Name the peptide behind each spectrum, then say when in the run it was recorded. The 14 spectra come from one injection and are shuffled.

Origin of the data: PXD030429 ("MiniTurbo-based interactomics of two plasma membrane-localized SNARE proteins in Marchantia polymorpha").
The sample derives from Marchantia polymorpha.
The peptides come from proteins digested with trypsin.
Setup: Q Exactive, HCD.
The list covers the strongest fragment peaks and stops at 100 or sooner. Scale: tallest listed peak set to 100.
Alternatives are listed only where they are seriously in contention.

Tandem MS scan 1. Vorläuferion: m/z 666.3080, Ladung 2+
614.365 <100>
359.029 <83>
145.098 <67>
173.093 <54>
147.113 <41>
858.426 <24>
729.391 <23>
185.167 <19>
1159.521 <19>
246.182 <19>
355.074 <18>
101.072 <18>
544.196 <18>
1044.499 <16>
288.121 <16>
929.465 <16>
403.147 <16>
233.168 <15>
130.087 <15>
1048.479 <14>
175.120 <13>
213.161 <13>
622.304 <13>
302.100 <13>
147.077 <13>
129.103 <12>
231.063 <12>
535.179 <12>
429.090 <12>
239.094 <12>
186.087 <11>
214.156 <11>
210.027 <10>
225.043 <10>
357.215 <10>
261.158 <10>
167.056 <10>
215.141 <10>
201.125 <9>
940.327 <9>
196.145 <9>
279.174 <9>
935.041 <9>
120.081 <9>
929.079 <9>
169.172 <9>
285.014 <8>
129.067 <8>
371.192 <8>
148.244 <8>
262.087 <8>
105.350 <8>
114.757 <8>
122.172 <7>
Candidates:
#1 TADDAEDPQTLR (99%)
Fragment annotation: y1 (175.120); y5 (614.365); y6 (729.391); y7 (858.426); y8 (929.465); y9 (1044.499); y10 (1159.521); b2 (173.093); b3 (288.121); b4 (403.147); a2 (145.098); ADD internal (302.100); immonium Q (101.072)
Retention time: 30.3 min

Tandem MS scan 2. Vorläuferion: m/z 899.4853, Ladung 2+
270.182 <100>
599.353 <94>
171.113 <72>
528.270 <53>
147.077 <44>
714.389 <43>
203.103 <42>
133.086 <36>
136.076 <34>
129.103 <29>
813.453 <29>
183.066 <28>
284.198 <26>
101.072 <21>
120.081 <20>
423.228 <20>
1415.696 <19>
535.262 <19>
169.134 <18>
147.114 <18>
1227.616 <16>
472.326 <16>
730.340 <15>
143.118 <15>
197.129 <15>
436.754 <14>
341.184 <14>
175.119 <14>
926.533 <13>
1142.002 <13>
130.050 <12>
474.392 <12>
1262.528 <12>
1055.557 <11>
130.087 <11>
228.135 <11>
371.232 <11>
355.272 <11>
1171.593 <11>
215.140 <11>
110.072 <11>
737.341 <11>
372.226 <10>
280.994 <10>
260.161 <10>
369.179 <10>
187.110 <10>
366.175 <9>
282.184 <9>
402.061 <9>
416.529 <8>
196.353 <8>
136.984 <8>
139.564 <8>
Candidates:
#1 VAVLSTGDELVDPVQGAK (99%)
Fragment annotation: y1 (147.114); y6 (599.353); y7 (714.389); y8 (813.453); y9 (926.533); y10 (1055.557); y12 (1227.616); y14 (1415.696); b2 (171.113); b3 (270.182); y1-H2O (129.103); y1-NH3 (130.087); a2 (143.118); AVL internal (284.198); AVLS internal (371.232); immonium Q (101.072)
Retention time: 93.2 min

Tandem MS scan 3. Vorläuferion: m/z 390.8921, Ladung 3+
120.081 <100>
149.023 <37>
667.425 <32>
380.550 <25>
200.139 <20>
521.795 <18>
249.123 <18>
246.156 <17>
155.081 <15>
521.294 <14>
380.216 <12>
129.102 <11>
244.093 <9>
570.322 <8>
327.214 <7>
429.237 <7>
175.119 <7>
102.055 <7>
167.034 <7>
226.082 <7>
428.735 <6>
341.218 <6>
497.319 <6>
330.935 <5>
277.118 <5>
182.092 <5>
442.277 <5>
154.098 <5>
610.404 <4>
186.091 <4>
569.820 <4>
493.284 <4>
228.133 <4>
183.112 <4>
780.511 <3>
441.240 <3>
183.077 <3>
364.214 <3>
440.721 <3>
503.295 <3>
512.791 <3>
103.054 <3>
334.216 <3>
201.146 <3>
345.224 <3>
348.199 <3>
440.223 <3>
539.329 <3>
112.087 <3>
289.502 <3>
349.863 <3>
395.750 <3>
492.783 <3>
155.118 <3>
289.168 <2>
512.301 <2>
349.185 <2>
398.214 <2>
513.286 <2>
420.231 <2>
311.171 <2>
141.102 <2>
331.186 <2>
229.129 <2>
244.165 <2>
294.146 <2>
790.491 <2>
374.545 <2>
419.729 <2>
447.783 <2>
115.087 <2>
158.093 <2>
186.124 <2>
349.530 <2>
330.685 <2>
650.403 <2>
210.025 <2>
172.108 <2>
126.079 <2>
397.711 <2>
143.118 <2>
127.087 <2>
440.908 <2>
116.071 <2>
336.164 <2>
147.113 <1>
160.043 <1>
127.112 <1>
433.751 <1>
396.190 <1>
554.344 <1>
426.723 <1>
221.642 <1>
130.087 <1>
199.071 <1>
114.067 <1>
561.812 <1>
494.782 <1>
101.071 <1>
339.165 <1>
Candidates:
#1 FENIGIRPPK (99%)
Fragment annotation: y1 (147.113); y2 (244.165); y3 (341.218); y4 (497.319); y5 (610.404); y6 (667.425); y6^2 (334.216); y7 (780.511); y8^2 (447.783); y9^2 (512.301); b2 (277.118); y1-H2O (129.102); y1-NH3 (130.087); y6-NH3 (650.403); y9-H2O^2 (503.295); a2 (249.123); GIR internal (327.214); immonium E (102.055); immonium R-NH3 (112.087); immonium F (120.081)
Retention time: 97.2 min

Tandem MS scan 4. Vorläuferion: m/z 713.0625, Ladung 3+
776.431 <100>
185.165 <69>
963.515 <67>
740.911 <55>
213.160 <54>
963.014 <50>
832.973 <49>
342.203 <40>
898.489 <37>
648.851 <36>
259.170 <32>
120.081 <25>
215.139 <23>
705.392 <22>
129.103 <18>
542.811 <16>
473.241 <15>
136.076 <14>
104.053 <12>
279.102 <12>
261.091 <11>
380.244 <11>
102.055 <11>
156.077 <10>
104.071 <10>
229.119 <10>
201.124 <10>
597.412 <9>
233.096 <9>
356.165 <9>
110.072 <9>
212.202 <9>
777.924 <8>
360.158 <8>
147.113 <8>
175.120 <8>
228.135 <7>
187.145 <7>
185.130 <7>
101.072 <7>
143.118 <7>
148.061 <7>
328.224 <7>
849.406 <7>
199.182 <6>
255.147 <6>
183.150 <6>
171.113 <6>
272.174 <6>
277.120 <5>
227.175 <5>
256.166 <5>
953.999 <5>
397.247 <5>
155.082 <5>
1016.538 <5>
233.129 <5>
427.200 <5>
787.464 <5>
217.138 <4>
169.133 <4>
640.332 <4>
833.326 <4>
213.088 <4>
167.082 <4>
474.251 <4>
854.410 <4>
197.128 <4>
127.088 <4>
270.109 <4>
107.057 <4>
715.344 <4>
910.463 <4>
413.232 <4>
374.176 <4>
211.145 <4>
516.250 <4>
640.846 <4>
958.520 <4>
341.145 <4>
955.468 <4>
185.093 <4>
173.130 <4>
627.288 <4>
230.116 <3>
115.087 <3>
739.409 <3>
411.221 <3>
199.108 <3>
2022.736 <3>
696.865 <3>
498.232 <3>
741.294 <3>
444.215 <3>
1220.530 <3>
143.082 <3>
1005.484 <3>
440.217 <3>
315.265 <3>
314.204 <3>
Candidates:
#1 LVEMIAALPDSERDLVLPR (99%)
Fragment annotation: y1 (175.120); y2 (272.174); y5 (597.412); y9^2 (542.811); y11^2 (648.851); y12^2 (705.392); y13^2 (740.911); y14^2 (776.431); y15^2 (832.973); y16^2 (898.489); y17^2 (963.014); b2 (213.160); b3 (342.203); b4 (473.241); y2-NH3 (255.147); y11-NH3^2 (640.332); a2 (185.165); AA-CO internal (115.087); AA internal (143.082); LP-CO internal (183.150); PD-CO internal (185.093); IA internal (185.130); VE-CO internal (201.124); LP internal (211.145); PD internal (213.088); VE internal (229.119); EM-CO internal (233.096); IAA internal (256.166); EM internal (261.091); EMI-H2O internal (356.165); VEM internal (360.158); EMI internal (374.176); immonium E (102.055); immonium M (104.053); y17^2 M+1 (963.515)
Retention time: 100.8 min

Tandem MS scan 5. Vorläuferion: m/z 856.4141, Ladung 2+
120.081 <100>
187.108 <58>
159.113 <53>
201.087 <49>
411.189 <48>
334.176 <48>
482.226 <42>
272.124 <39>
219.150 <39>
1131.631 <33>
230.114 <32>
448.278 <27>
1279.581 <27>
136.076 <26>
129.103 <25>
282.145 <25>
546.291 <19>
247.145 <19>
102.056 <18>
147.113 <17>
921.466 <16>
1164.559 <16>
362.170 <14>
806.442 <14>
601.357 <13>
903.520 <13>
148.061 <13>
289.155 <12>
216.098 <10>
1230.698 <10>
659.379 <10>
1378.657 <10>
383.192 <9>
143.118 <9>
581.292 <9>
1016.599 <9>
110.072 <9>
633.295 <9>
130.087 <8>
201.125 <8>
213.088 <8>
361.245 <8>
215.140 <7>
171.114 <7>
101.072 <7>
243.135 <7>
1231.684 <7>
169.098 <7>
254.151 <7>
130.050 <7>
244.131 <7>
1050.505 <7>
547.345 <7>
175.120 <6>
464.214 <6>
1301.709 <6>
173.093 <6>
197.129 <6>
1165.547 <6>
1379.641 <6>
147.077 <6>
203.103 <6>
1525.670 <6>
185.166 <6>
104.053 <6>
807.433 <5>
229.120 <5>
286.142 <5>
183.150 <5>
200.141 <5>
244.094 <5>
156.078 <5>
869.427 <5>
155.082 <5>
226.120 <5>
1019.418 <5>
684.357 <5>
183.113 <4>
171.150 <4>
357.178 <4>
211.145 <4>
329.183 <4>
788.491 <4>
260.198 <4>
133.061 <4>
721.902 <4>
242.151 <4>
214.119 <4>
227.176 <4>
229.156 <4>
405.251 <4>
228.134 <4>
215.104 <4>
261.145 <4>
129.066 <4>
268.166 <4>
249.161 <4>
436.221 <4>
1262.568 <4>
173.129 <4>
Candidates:
#1 SVFVDNEDFLRELE (99%)
Fragment annotation: y1 (148.061); y2 (261.145); y4 (546.291); y5 (659.379); y6 (806.442); y7 (921.466); y8 (1050.505); y9 (1164.559); y10 (1279.581); y11 (1378.657); b2 (187.108); b3 (334.176); y1-H2O (130.050); y2-H2O (243.135); y10-NH3 (1262.568); b2-H2O (169.098); a2 (159.113); FVD internal (362.170); immonium E (102.056); immonium F (120.081)
Retention time: 99.5 min

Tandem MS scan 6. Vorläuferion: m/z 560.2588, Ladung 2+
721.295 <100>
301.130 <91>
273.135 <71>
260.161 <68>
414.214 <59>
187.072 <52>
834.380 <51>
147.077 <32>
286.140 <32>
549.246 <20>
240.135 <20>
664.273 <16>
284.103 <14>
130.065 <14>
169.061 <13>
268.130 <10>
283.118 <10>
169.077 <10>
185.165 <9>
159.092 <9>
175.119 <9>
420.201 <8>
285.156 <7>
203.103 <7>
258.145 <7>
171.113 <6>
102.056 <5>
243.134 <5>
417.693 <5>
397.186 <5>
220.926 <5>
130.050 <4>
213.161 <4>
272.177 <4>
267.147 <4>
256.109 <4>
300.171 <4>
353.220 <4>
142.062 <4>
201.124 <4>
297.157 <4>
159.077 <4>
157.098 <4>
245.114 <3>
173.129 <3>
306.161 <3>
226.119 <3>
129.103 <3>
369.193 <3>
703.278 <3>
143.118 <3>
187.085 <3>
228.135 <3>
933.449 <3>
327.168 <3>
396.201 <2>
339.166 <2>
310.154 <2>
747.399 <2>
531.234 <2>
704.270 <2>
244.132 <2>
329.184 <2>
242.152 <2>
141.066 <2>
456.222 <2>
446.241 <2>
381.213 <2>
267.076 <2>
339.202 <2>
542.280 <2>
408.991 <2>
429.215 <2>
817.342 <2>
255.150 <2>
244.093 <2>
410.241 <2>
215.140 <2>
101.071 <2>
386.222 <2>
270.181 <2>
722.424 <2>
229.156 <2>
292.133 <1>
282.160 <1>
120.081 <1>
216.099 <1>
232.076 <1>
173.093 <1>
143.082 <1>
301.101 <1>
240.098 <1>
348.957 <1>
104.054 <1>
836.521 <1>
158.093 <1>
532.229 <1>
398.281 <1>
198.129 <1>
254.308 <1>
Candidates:
#1 EGVLGDENMR (99%)
Fragment annotation: y1 (175.119); y2 (306.161); y3 (420.201); y4 (549.246); y5 (664.273); y6 (721.295); y7 (834.380); y7^2 (417.693); y8 (933.449); b2 (187.072); b3 (286.140); y1-NH3 (158.093); y4-H2O (531.234); y6-H2O (703.278); y6-NH3 (704.270); b2-H2O (169.061); b3-H2O (268.130); b4-H2O (381.213); a1 (102.056); a2 (159.077); a3 (258.145); GVL internal (270.181); immonium M (104.054)
Retention time: 40.3 min

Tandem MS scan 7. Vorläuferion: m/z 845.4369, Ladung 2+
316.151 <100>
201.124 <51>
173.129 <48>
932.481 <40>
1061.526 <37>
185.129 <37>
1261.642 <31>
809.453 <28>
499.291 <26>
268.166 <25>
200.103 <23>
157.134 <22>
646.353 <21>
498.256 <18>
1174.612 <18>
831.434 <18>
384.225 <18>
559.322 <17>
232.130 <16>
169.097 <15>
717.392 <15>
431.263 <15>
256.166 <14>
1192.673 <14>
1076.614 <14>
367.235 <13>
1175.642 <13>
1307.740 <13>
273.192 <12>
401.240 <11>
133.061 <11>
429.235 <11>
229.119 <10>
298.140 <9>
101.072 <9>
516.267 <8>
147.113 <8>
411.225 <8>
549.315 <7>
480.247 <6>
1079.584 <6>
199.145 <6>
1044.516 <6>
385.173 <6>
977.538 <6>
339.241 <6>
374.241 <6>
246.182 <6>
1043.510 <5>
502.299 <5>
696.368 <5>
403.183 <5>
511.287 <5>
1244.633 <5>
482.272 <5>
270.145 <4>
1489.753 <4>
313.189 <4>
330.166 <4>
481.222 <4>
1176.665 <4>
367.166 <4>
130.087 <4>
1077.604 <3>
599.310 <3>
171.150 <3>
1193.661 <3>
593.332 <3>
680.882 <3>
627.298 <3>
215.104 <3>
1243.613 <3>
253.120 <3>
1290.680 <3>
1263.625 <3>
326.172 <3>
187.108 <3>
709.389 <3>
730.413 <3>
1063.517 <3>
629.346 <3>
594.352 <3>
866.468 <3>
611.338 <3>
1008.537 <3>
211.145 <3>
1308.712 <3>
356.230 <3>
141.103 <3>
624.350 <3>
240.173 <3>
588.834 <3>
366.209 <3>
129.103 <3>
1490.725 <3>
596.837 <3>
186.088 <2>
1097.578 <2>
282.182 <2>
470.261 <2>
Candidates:
#1 SIDISLETNASGAGGAVK (99%)
Fragment annotation: y1 (147.113); y2 (246.182); y4 (374.241); y5 (431.263); y6 (502.299); y7 (559.322); y8 (646.353); y9 (717.392); y10 (831.434); y11 (932.481); y12 (1061.526); y13 (1174.612); y14 (1261.642); y16 (1489.753); b2 (201.124); b3 (316.151); b4 (429.235); b5 (516.267); b6 (629.346); b10 (1044.516); y1-H2O (129.103); y1-NH3 (130.087); y4-H2O (356.230); y12-H2O (1043.510); b3-H2O (298.140); b4-H2O (411.225); b5-H2O (498.256); b6-H2O (611.338); a2 (173.129); a4 (401.240); NA internal (186.088); ID internal (229.119); SLE internal (330.166)
Retention time: 89.2 min

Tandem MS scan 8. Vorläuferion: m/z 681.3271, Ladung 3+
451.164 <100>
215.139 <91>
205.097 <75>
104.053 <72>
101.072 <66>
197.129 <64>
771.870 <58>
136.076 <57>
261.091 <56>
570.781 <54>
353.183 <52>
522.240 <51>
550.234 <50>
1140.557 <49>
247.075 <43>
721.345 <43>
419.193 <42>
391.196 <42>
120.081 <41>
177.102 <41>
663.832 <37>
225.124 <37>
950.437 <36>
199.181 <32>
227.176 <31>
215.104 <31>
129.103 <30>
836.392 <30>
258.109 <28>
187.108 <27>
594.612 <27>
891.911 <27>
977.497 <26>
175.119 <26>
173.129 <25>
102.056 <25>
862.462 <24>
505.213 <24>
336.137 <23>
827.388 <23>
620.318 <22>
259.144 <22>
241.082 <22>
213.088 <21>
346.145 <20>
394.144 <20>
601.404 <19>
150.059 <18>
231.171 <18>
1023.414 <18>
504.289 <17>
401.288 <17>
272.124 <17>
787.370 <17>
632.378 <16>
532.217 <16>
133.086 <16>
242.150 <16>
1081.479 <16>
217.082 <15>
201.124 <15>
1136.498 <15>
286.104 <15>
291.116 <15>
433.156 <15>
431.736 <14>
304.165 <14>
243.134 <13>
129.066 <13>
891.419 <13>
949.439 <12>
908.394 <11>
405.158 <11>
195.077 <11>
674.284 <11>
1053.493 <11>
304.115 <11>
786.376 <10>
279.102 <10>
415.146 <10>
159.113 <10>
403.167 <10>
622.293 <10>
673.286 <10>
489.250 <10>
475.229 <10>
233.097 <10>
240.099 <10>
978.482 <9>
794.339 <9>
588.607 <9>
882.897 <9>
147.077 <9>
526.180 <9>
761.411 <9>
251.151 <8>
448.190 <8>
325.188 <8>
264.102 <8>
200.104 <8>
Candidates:
#1 ELQETDSVYDTEKLSER (99%)
Fragment annotation: y1 (175.119); y2 (304.165); y3 (391.196); y5 (632.378); y6 (761.411); y7 (862.462); y7^2 (431.736); y8 (977.497); y8^2 (489.250); y9 (1140.557); y9^2 (570.781); y10^2 (620.318); y11^2 (663.832); y12^2 (721.345); y13^2 (771.870); y14^2 (836.392); b2 (243.134); y14-H2O^2 (827.388); y15-H2O^2 (891.419); y15-NH3^2 (891.911); b2-H2O (225.124); b3-H2O (353.183); a1 (102.056); a2 (215.139); TDS-H2O internal (286.104); TDS internal (304.115); ETDS internal (433.156); immonium Q (101.072); immonium Y (136.076)
Retention time: 94.4 min

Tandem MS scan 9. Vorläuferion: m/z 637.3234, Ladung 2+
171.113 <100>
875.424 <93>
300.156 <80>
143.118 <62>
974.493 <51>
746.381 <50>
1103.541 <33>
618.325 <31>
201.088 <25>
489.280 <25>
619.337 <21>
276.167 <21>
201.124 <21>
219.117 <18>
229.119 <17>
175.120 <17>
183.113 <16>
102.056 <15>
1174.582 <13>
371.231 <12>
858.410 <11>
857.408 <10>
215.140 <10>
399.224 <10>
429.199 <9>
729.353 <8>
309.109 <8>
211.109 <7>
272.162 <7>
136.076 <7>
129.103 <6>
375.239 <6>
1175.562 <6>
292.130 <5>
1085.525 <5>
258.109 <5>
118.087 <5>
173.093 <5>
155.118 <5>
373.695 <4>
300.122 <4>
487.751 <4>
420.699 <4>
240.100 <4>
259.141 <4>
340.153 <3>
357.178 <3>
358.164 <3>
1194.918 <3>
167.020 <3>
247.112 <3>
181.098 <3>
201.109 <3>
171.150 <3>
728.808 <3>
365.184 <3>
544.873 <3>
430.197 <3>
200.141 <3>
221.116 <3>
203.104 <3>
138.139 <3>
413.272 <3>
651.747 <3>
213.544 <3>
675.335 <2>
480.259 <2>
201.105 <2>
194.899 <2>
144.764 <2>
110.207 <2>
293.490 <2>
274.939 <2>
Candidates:
#1 VAEVEQENVTR (99%)
Fragment annotation: y1 (175.120); y2 (276.167); y3 (375.239); y4 (489.280); y5 (618.325); y6 (746.381); y6^2 (373.695); y7 (875.424); y8 (974.493); y8^2 (487.751); y9 (1103.541); y10 (1174.582); b2 (171.113); b3 (300.156); b4 (399.224); y2-NH3 (259.141); y6-NH3 (729.353); y6-NH3^2 (365.184); y7-H2O (857.408); y9-H2O (1085.525); a2 (143.118); a3 (272.162); a4 (371.231); AE-CO internal (173.093); VT-H2O internal (183.113); AE internal (201.088); VT internal (201.124); EV-H2O internal (211.109); EV internal (229.119); EQ-H2O internal (240.100); EQ internal (258.109); EVE-H2O internal (340.153); VEQ internal (357.178); EVE internal (358.164); AEVE internal (429.199); immonium E (102.056); y7-H2O M+1 (858.410)
Retention time: 28.3 min

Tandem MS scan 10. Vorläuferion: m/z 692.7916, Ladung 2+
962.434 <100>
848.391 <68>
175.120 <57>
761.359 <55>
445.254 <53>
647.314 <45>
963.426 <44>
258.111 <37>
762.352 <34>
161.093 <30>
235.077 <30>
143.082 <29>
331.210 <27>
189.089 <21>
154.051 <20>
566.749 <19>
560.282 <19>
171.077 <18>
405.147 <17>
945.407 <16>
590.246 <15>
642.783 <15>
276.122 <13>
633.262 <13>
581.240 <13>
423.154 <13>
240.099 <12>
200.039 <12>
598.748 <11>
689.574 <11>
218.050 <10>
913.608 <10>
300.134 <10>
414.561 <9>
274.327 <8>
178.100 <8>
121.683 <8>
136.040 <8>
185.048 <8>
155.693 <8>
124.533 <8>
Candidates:
#1 TSSM[+15.9949]NSNSDNGVR (99%)
Fragment annotation: y1 (175.120); y3 (331.210); y4 (445.254); y5 (560.282); y6 (647.314); y7 (761.359); y8 (848.391); y9 (962.434); b2 (189.089); b3 (276.122); b4 (423.154); y9-NH3 (945.407); y11-NH3^2 (590.246); y12-H2O^2 (633.262); b2-H2O (171.077); b3-H2O (258.111); b4-H2O (405.147); a2 (161.093); SM[+15.9949] internal (235.077)
Retention time: 4.4 min

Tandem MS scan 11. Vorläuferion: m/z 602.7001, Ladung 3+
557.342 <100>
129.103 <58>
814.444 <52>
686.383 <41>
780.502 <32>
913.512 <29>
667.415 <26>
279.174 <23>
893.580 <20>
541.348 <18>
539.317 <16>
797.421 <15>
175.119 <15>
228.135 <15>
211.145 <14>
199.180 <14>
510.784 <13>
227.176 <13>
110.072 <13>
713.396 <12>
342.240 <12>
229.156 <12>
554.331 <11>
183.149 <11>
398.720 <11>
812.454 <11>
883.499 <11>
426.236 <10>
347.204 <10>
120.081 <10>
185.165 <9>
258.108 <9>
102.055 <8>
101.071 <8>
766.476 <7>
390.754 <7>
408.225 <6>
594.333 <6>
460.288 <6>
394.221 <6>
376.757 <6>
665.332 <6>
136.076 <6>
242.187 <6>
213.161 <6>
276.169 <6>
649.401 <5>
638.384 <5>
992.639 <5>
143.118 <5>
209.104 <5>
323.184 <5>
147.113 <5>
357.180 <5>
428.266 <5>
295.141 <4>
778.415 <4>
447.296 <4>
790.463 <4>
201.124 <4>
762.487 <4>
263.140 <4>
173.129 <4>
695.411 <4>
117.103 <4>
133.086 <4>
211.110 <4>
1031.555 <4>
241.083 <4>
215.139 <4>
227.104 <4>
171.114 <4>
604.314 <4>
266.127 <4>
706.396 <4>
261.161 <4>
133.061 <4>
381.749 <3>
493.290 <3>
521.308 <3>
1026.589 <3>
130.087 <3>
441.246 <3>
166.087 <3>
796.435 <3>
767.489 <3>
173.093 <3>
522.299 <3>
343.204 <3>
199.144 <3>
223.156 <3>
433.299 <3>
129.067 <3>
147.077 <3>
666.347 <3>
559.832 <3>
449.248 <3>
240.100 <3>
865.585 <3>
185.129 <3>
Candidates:
#1 ILKPGGTLIVQEPLATR (99%)
Fragment annotation: y1 (175.119); y2 (276.169); y3 (347.204); y4 (460.288); y5 (557.342); y5^2 (279.174); y6 (686.383); y7 (814.444); y8 (913.512); y9 (1026.589); y15^2 (790.463); b2 (227.176); b7 (667.415); b8 (780.502); b8^2 (390.754); b9 (893.580); b9^2 (447.296); y7-H2O (796.435); y7-NH3 (797.421); y7-H2O^2 (398.720); b7-H2O (649.401); b8-H2O (762.487); b8-H2O^2 (381.749); a2 (199.180); a9 (865.585); AT internal (173.093); PL-CO internal (183.149); LA internal (185.129); IV-CO internal (185.165); PL internal (211.145); IV internal (213.161); TL internal (215.139); EP internal (227.104); VQ internal (228.135); QE-H2O internal (240.100); LK internal (242.187); QE internal (258.108); VQE internal (357.180); PGGTL internal (426.236); PGGTLI internal (539.317); immonium Q (101.071); immonium E (102.055)
Retention time: 99.1 min

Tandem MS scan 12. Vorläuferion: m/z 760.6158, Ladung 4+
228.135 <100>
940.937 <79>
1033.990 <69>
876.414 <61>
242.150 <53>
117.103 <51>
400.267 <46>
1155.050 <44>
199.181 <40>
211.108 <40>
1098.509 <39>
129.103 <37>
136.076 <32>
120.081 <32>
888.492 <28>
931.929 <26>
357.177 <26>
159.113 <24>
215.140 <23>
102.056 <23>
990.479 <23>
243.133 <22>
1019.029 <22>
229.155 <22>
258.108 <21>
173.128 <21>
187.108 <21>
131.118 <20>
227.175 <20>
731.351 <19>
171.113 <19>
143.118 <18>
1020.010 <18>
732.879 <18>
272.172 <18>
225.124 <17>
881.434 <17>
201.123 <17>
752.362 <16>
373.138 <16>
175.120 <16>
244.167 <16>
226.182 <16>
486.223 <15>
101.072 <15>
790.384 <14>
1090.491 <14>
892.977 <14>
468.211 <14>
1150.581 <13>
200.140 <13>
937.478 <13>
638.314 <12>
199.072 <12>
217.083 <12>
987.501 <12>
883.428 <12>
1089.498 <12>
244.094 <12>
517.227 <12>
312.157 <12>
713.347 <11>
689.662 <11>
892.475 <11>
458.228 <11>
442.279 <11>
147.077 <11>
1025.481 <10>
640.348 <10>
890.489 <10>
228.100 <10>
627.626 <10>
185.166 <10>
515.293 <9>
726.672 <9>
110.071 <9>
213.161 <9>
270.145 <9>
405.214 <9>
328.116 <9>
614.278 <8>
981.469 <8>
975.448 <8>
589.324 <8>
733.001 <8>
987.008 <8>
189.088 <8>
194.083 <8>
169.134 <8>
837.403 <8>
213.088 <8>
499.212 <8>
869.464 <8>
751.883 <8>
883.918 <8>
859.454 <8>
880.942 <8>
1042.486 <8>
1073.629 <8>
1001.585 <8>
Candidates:
#1 VQESSSILESVEGDDGEKTSSFNVDKPR (99%)
Fragment annotation: y1 (175.120); y2 (272.172); y3 (400.267); y4 (515.293); y10 (1150.581); y13^2 (732.879); y14^2 (790.384); y16^2 (876.414); y17^2 (940.937); y17^3 (627.626); y18^2 (990.479); y19^2 (1033.990); y19^3 (689.662); y20^2 (1098.509); y21^2 (1155.050); b2 (228.135); b3 (357.177); b7 (731.351); y17-H2O^2 (931.929); y18-H2O^2 (981.469); y19-NH3^2 (1025.481); y20-H2O^2 (1089.498); b2-NH3 (211.108); b7-H2O (713.347); a2 (200.140); SV-CO internal (159.113); SI-CO internal (173.128); SV internal (187.108); TS internal (189.088); ES-H2O internal (199.072); IL-CO internal (199.181); SI internal (201.123); LE-CO internal (215.140); ES internal (217.083); LE-H2O internal (225.124); IL internal (227.175); LE internal (243.133); QE internal (258.108); immonium Q (101.072); immonium E (102.056); immonium F (120.081)
Retention time: 98.9 min

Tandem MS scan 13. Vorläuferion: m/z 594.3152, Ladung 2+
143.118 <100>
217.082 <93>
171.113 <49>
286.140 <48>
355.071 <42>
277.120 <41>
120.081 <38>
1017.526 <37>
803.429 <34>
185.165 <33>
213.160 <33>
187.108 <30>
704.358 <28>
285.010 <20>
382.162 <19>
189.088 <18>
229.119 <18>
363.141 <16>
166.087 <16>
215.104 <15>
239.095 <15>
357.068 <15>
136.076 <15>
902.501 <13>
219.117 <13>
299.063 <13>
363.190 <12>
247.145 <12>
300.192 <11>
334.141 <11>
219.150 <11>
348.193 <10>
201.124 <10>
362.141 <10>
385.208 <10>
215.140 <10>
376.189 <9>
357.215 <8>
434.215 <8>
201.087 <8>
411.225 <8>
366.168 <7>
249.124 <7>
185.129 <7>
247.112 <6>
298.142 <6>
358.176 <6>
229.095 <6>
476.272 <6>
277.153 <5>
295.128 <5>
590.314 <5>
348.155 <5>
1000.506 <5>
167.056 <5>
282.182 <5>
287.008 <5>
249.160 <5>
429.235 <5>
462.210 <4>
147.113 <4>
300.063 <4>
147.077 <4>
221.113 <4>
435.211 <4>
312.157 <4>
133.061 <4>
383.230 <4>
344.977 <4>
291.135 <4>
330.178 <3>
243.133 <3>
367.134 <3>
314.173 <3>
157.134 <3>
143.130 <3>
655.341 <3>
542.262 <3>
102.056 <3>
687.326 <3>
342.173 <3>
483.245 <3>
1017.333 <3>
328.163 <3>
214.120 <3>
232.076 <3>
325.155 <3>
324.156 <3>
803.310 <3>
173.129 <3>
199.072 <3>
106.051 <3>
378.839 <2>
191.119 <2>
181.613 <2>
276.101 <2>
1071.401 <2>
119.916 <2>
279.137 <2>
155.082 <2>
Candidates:
#1 AVDVVNNLSEK (99%)
Fragment annotation: y1 (147.113); y3 (363.190); y4 (476.272); y5 (590.314); y6 (704.358); y7 (803.429); y8 (902.501); y9 (1017.526); b2 (171.113); b3 (286.140); b4 (385.208); y6-NH3 (687.326); y9-NH3 (1000.506); a2 (143.118); a4 (357.215); VDV internal (314.173); VNN internal (328.163); immonium E (102.056)
Retention time: 45.2 min

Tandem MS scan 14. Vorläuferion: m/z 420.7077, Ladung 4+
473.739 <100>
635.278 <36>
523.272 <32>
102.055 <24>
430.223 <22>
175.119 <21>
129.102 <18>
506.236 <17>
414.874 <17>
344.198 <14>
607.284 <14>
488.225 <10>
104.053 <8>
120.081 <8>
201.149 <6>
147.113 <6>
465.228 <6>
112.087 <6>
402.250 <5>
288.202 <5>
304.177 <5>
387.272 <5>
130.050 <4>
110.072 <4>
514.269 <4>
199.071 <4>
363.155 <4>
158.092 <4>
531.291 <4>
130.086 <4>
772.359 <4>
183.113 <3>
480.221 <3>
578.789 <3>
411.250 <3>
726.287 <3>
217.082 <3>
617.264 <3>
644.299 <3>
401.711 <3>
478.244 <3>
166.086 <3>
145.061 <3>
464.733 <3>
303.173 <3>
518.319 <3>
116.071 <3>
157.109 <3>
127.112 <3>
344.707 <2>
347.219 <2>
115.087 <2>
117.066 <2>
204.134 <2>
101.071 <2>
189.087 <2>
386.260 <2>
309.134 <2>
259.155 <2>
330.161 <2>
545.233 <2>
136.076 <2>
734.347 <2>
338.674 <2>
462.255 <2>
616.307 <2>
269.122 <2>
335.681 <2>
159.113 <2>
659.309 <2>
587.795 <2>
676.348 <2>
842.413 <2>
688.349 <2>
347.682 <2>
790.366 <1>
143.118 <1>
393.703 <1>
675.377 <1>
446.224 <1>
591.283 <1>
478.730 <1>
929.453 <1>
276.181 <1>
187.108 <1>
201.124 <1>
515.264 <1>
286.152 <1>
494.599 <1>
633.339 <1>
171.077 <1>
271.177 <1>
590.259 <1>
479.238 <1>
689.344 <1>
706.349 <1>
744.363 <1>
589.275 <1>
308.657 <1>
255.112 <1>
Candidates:
#1 RFDSEVSGDREVQR (99%)
Fragment annotation: y1 (175.119); y3 (402.250); y4 (531.291); y5^2 (344.198); y6^2 (401.711); y7^2 (430.223); y8^2 (473.739); y9^2 (523.272); y10^2 (587.795); b2 (304.177); b4 (506.236); b5 (635.278); b6 (734.347); y1-H2O (157.109); y1-NH3 (158.092); y2-NH3 (286.152); y7-NH3 (842.413); y8-NH3 (929.453); y8-H2O^2 (464.733); y8-NH3^2 (465.228); y10-H2O^2 (578.789); b4-H2O (488.225); b5-H2O (617.264); b5-H2O^2 (309.134); a2 (276.181); a4 (478.244); a5 (607.284); a6 (706.349); SG-CO internal (117.066); SG internal (145.061); VS-CO internal (159.113); VS internal (187.108); SE-CO internal (189.087); SE-H2O internal (199.071); SE internal (217.082); immonium Q (101.071); immonium E (102.055); immonium R-NH3 (112.087); immonium F (120.081)
Retention time: 97.8 min